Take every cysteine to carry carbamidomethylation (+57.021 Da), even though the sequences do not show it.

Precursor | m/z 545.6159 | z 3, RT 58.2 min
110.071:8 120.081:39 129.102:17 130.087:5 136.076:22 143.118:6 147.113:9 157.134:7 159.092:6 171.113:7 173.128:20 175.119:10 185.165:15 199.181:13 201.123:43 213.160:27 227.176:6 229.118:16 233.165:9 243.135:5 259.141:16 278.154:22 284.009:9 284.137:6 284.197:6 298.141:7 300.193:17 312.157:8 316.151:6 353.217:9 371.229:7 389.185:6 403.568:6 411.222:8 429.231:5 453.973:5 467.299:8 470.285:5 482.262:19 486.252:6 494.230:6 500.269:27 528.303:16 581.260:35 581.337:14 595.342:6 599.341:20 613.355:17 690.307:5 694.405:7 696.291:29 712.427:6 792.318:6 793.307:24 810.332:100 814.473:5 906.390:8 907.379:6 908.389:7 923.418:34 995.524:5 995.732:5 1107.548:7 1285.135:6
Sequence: VESLVALLNN[Deamidated]SSEMK (0.99)
Precursor mass error: +1.6 ppm; Bond coverage: 12 of 14; Species: Homo sapiens
Peak assignments:
147.113 y(1)+
278.154 y(2)+
494.230 y(4)+
581.260 y(5)+
696.291 y(6)+
810.332 y(7)+
923.418 y(8)+
1107.548 y(10)+
229.118 b(2)+
316.151 b(3)+
429.231 b(4)+
528.303 b(5)+
599.341 b(6)+
712.427 b(7)+
129.102 y(1)-H2O+
130.087 y(1)-NH3+
389.185 y(3)-H2O+
792.318 y(7)-H2O+
793.307 y(7)-NH3+
906.390 y(8)-NH3+
298.141 b(3)-H2O+
411.222 b(4)-H2O+
581.337 b(6)-H2O+
201.123 a(2)+
143.118 VA-CO internal
171.113 VA internal
185.165 LV-CO internal
199.181 LL-CO internal
213.160 LV internal
227.176 LL internal
284.197 LVA internal
300.193 SLV internal
371.229 SLVA internal

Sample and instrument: Species: Homo sapiens. Proteins were cut into peptides with trypsin. Fragmentation was done with HCD.